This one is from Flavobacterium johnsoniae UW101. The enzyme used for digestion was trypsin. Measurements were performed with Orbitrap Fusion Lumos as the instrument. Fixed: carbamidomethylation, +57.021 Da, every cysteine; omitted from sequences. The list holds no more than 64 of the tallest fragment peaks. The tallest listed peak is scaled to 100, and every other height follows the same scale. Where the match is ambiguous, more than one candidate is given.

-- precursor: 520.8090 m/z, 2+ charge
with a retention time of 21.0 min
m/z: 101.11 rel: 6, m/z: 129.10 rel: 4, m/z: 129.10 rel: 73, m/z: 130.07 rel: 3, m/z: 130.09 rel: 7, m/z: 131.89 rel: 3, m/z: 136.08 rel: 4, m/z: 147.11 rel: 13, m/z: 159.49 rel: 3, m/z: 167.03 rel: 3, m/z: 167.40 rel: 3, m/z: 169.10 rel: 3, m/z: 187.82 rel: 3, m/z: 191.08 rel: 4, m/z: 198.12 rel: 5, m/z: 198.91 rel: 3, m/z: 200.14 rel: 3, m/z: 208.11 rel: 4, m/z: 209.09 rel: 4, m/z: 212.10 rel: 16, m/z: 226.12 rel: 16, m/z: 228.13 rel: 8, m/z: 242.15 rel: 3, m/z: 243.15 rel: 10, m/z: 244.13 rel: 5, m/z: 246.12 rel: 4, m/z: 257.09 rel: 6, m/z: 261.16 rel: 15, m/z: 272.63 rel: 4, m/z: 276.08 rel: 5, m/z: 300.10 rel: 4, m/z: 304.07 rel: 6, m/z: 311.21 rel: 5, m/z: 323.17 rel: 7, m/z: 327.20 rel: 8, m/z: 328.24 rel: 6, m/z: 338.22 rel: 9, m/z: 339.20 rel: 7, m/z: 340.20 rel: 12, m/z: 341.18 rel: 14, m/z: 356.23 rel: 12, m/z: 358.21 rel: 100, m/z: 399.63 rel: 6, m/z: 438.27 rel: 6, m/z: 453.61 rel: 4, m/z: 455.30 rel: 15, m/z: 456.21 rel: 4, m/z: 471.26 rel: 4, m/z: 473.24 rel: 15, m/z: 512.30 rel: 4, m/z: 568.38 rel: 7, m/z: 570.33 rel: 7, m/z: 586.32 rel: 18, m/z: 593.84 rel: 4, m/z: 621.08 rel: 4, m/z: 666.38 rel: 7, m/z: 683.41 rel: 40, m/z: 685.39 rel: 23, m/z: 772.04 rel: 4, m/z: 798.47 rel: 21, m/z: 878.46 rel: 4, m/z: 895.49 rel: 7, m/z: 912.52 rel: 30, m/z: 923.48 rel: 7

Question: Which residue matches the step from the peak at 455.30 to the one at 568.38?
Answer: The residue mass of leucine or isoleucine (L/I) is 113.08, which matches the gap of 113.08.

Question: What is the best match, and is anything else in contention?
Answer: KNIVIDPNK [0.99]

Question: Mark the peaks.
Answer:
| m/z | ion |
|---|---|
| 101.11 | a(1)+ |
| 129.10 | y(1)-H2O+ |
| 130.09 | y(1)-NH3+ |
| 147.11 | y(1)+ |
| 200.14 | int. NI-CO |
| 212.10 | int. PN |
| 226.12 | b(2)-NH3+ |
| 228.13 | int. NI |
| 243.15 | b(2)+ |
| 244.13 | y(2)-NH3+ |
| 261.16 | y(2)+ |
| 327.20 | int. NIV |
| 328.24 | a(3)+ |
| 338.22 | b(3)-H2O+ |
| 339.20 | b(3)-NH3+ |
| 340.20 | y(3)-H2O+ |
| 341.18 | y(3)-NH3+ |
| 356.23 | b(3)+ |
| 358.21 | y(3)+ |
| 438.27 | b(4)-NH3+ |
| 455.30 | b(4)+ |
| 456.21 | y(4)-NH3+ |
| 473.24 | y(4)+ |
| 512.30 | precursor-NH3++ |
| 568.38 | b(5)+ |
| 586.32 | y(5)+ |
| 666.38 | b(6)-NH3+ |
| 683.41 | b(6)+ |
| 685.39 | y(6)+ |
| 798.47 | y(7)+ |
| 895.49 | y(8)-NH3+ |
| 912.52 | y(8)+ |

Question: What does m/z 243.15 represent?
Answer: m/z 243.15 is b(2)+: the first 2 residues (KN), charge 1+.

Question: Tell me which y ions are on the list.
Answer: y1, y2, y3, y4, y5, y6, y7 and y8.